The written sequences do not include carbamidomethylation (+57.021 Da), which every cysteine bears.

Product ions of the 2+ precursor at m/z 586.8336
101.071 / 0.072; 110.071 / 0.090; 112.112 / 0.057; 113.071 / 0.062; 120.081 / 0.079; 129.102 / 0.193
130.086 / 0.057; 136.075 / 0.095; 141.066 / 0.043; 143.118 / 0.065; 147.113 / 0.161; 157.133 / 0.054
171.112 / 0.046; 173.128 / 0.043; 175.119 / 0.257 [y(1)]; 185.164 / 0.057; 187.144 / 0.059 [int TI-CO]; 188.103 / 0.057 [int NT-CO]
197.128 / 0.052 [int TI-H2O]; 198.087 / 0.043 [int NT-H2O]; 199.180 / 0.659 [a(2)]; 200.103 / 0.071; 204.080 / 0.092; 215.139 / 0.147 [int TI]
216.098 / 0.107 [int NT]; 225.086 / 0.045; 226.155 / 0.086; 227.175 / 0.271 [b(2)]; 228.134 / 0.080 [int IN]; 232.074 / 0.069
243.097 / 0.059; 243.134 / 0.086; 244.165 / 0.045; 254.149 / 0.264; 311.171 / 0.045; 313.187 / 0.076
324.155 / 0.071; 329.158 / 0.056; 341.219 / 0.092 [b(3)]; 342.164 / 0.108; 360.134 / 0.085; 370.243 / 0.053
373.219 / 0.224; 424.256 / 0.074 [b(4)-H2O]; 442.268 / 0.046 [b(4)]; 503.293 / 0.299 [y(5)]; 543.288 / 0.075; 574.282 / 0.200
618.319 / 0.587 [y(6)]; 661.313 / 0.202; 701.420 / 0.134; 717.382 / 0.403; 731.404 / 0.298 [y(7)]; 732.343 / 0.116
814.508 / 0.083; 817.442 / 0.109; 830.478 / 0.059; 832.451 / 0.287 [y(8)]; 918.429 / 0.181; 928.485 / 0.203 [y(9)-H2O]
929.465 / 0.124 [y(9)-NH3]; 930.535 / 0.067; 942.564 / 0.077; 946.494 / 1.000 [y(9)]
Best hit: LINTIDGSIAR
How sure: 0.99
PTMs: none; Molecular formula: C50H89N15O17; Calculated monoisotopic mass: 1171.6561 Da; Matched intensity: 52%; Bonds covered: 6 of 10; Measured neutral mass: 1171.653 Da; Residues the ladder does not order: G7-A10

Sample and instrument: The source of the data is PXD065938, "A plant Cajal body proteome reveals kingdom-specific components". Species of origin: Nicotiana benthamiana. Conditions of this sample: material: leaf nuclear fractions and isolated Cajal bodies; extract: fluorescence-activated sorted nuclei and particles, crosslink reversed; method: label-free, Orbitrap Exploris 480, top20 HCD; pooled peak list. The protease here was trypsin. Fragments with a clear isotope pattern were recalculated as singly charged ions.